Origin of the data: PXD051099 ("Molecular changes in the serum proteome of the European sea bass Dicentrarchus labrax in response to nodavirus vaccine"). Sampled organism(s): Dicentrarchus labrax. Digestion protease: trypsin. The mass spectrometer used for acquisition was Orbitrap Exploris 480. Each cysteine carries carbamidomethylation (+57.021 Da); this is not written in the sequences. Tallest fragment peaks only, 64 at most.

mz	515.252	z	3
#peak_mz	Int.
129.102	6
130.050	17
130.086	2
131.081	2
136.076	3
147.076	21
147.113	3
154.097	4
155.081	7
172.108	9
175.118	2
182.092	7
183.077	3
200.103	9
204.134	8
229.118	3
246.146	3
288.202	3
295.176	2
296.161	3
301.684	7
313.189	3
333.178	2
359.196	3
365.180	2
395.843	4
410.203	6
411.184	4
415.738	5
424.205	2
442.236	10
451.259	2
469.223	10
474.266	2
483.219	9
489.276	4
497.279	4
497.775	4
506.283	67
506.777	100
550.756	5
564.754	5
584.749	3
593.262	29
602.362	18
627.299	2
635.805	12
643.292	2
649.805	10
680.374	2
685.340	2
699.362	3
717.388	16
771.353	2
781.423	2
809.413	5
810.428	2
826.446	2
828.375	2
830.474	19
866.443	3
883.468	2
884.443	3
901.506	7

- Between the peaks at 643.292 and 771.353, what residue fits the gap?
  Between the peaks lies a gap of 128.061, matching glutamine (Q), for which the residue mass is 128.059.

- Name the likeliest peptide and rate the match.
  #1 GREYHQGHYGLVQ | 99%

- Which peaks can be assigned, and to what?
  b10²⁺ at 593.262; y1 at 147.076; y1-NH3 at 130.050; b11²⁺ at 649.805; b8²⁺ at 483.219; b9²⁺ at 564.754; y2-NH3 at 229.118; b10-NH3²⁺ at 584.749; immonium Y at 136.076; y2 at 246.146; b7 at 828.375; b6 at 771.353; b5 at 643.292

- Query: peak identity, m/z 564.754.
  The signal at m/z 564.754 is annotated b9²⁺: the first 9 residues (GREYHQGHY), charge 2+.

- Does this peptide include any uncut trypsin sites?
  Missed cleavages: 1; C-terminal to R2.